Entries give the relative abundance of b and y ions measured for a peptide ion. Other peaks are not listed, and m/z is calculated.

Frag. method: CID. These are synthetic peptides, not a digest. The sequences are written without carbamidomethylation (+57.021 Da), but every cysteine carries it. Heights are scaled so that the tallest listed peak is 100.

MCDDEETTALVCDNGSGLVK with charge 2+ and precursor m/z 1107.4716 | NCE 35
407.105	2	b(3)
416.287	3	y(4)
503.319	3	y(5)
522.132	5	b(4)
560.340	4	y(6)
581.300	1	y(11)++
651.175	2	b(5)
667.343	1	y(13)++
674.383	9	y(7)
717.867	2	y(14)++
780.217	6	b(6)
789.410	14	y(8)
846.909	1	y(16)++
881.265	6	b(7)
904.423	3	y(17)++
949.441	100	y(9)
961.936	12	y(18)++
982.313	9	b(8)
1041.951	3	y(19)++
1048.509	64	y(10)
1053.350	29	b(9)
1161.593	54	y(11)
1166.434	18	b(10)
1232.630	28	y(12)
1265.502	29	b(11)
1333.678	21	y(13)
1425.533	6	b(12)
1434.726	24	y(14)
1540.560	7	b(13)
1563.768	8	y(15)
1654.603	4	b(14)
1692.811	10	y(16)
1711.624	2	b(15)
1798.656	1	b(16)
1807.838	2	y(17)
1922.865	2	y(18)
1968.762	2	b(18)

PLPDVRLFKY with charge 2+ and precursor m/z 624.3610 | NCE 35
211.144	9	b(2)
310.176	3	y(2)
413.253	8	y(6)++
423.224	3	b(4)
519.293	100	y(8)++
533.824	13	b(9)++
575.835	6	y(9)++
678.393	1	b(6)
726.430	2	y(5)
791.477	1	b(7)
825.498	12	y(6)
938.546	4	b(8)
940.525	1	y(7)
1037.578	43	y(8)

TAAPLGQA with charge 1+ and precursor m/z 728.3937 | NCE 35
275.135	1	y(3)
454.266	4	b(5)
485.272	100	y(5)
511.287	7	b(6)
556.309	30	y(6)
639.346	25	b(7)

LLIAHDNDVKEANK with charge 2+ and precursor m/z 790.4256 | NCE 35
227.175	5	b(2)
261.156	9	y(2)
332.193	20	y(3)
340.259	13	b(3)
411.297	8	b(4)
461.235	28	y(4)
516.751	1	y(9)++
548.355	27	b(5)
560.311	7	b(10)++
585.281	70	y(10)++
589.330	29	y(5)
620.799	92	y(11)++
624.833	7	b(11)++
660.351	15	b(12)++
663.382	44	b(6)
677.341	100	y(12)++
688.399	67	y(6)
717.373	47	b(13)++
733.884	21	y(13)++
777.425	8	b(7)
803.426	9	y(7)
892.452	82	b(8)
917.469	57	y(8)
991.521	68	b(9)
1032.496	78	y(9)
1119.616	31	b(10)
1169.555	81	y(10)
1240.592	42	y(11)
1248.658	10	b(11)
1319.695	33	b(12)
1353.676	9	y(12)
1433.738	3	b(13)

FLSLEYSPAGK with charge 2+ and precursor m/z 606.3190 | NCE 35
204.134	2	y(2)
261.160	23	b(2)
348.192	12	b(3)
372.224	19	y(4)
459.256	29	y(5)
461.276	4	b(4)
476.243	5	y(9)++
532.785	1	y(10)++
590.318	18	b(5)
622.320	46	y(6)
751.362	41	y(7)
753.382	9	b(6)
840.414	8	b(7)
864.446	18	y(8)
951.478	100	y(9)
1008.504	3	b(9)
1064.562	2	y(10)
1065.525	3	b(10)

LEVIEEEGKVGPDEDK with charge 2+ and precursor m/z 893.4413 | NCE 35
262.140	4	y(2)
342.202	21	b(3)
391.182	16	y(3)
455.286	5	b(4)
472.738	2	y(9)++
506.209	5	y(4)
514.269	8	b(9)++
537.259	2	y(10)++
584.329	7	b(5)
592.314	2	b(11)++
601.780	7	y(11)++
603.262	18	y(5)
660.284	100	y(6)
666.302	13	y(12)++
698.354	1	b(13)++
713.372	29	b(6)
722.844	50	y(13)++
759.352	56	y(7)
762.875	3	b(14)++
772.378	76	y(14)++
820.388	7	b(15)++
836.899	12	y(15)++
842.414	21	b(7)
887.447	4	y(8)
899.436	5	b(8)
944.468	69	y(9)
1027.531	22	b(9)
1073.511	40	y(10)
1126.599	71	b(10)
1183.620	18	b(11)
1202.554	39	y(11)
1280.673	2	b(12)
1331.596	40	y(12)
1395.700	29	b(13)
1444.680	17	y(13)
1524.743	14	b(14)
1543.749	6	y(14)
1639.770	13	b(15)

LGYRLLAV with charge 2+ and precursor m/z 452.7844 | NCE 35
171.113	6	b(2)
189.123	44	y(2)
302.207	4	y(3)
334.176	1	b(3)
358.726	8	b(6)++
367.732	2	y(6)++
394.245	66	b(7)++
396.242	3	y(7)++
415.292	3	y(4)
490.277	8	b(4)
571.393	4	y(5)
603.361	14	b(5)
716.445	100	b(6)
734.456	15	y(6)
787.482	74	b(7)
791.477	15	y(7)

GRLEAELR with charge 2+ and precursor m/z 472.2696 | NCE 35
175.119	9	y(1)
214.130	3	b(2)
288.203	87	y(2)
417.246	2	y(3)
456.257	11	b(4)
488.283	11	y(4)
527.294	5	b(5)
617.325	7	y(5)
656.336	100	b(6)
730.409	14	y(6)
769.420	12	b(7)

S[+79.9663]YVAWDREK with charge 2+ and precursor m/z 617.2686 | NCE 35
276.155	4	y(2)
331.069	11	b(2)
367.185	4	y(5)++
402.704	32	y(6)++
430.137	57	b(3)
432.257	66	y(3)
452.238	49	y(7)++
479.695	1	b(7)++
501.174	24	b(4)
533.769	100	y(8)++
544.216	4	b(8)++
547.283	34	y(4)
687.254	8	b(5)
733.363	47	y(5)
802.281	8	b(6)
804.400	81	y(6)
903.468	10	y(7)
958.382	4	b(7)
1087.424	10	b(8)

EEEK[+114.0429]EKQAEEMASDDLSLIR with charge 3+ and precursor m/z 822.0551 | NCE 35
259.092	2	b(2)
288.203	5	y(2)
388.135	2	b(3)
401.287	8	y(3)
488.319	25	y(4)
508.238	1	b(7)++
543.757	2	b(8)++
560.787	2	y(10)++
601.403	21	y(5)
608.278	4	b(9)++
625.308	1	y(11)++
672.799	12	b(10)++
689.830	2	y(12)++
716.430	25	y(6)
725.348	2	y(13)++
738.320	26	b(11)++
773.838	24	b(12)++
789.377	3	y(14)++
831.457	31	y(7)
874.868	11	b(14)++
887.411	5	b(6)
918.489	100	y(8)
932.381	10	b(15)++
989.526	92	y(9)
1015.469	6	b(7)
1032.439	11	b(17)++
1039.015	3	y(17)++
1086.506	6	b(8)
1088.981	6	b(18)++
1103.536	7	y(18)++
1120.567	25	y(10)
1145.523	23	b(19)++
1168.058	1	y(19)++
1215.549	4	b(9)
1249.609	14	y(11)
1344.591	2	b(10)
1378.652	4	y(12)
1449.689	1	y(13)

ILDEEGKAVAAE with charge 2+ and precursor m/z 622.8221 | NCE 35
219.098	19	y(2)
227.175	10	b(2)
290.135	26	y(3)
342.202	9	b(3)
387.703	1	y(8)++
389.203	5	y(4)
428.724	2	b(8)++
460.240	6	y(5)
471.245	11	b(4)
478.258	6	b(9)++
509.738	7	y(10)++
513.777	23	b(10)++
549.295	37	b(11)++
566.280	7	y(11)++
588.335	10	y(6)
600.288	42	b(5)
645.357	34	y(7)
657.309	5	b(6)
774.399	18	y(8)
785.404	12	b(7)
856.441	13	b(8)
903.442	12	y(9)
955.509	100	b(9)
1018.469	64	y(10)
1026.547	64	b(10)
1097.584	38	b(11)
1131.553	4	y(11)

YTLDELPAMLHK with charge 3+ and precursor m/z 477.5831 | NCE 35
265.118	12	b(2)
348.697	16	y(6)++
397.256	1	y(3)
405.239	5	y(7)++
469.760	3	y(8)++
527.273	13	y(9)++
528.296	3	y(4)
583.816	100	y(10)++
599.333	2	y(5)
622.272	4	b(5)
634.339	24	y(11)++
642.818	1	b(11)++
696.386	15	y(6)
735.356	2	b(6)
809.470	1	y(7)